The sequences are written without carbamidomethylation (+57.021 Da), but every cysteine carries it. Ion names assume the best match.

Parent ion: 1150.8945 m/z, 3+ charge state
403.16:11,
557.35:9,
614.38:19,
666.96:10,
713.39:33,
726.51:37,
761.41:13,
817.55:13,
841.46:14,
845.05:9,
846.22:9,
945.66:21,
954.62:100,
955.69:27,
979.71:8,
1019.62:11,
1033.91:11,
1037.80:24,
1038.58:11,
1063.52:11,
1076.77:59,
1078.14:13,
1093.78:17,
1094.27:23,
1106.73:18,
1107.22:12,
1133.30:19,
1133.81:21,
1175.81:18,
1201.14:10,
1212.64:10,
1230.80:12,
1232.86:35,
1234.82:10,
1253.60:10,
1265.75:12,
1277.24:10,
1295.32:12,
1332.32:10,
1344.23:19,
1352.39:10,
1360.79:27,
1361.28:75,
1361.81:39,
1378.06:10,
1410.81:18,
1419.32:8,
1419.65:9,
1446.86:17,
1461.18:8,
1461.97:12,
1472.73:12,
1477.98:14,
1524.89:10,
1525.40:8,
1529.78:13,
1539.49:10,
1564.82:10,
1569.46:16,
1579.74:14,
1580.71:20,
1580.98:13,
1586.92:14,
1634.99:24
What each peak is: [(614.38, "b_5-H2O"), (713.39, "b_6-H2O"), (817.55, "y_8"), (845.05, "y_16^2"), (945.66, "y_9"), (1076.77, "y_10"), (1093.78, "y_20^2"), (1175.81, "y_11"), (1232.86, "y_12"), (1253.60, "b_21^2"), (1265.75, "b_10"), (1360.79, "y_13 or y_24^2"), (1461.18, "y_26^2"), (1524.89, "y_27^2"), (1634.99, "b_13")]
ID: (carb)-MDIQTVDQQYQQLQQEAQGVMQSLQTLAGK (less likely)
Measured neutral mass: 3449.662 Da

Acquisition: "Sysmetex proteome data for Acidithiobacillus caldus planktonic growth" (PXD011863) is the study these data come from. Sample: Acidithiobacillus caldus. Experimental condition: material: planktonic cells. Proteins were proteolysed with trypsin. Which instrument? LTQ Orbitrap Elite. Fragment tolerance: 0.5 m/z.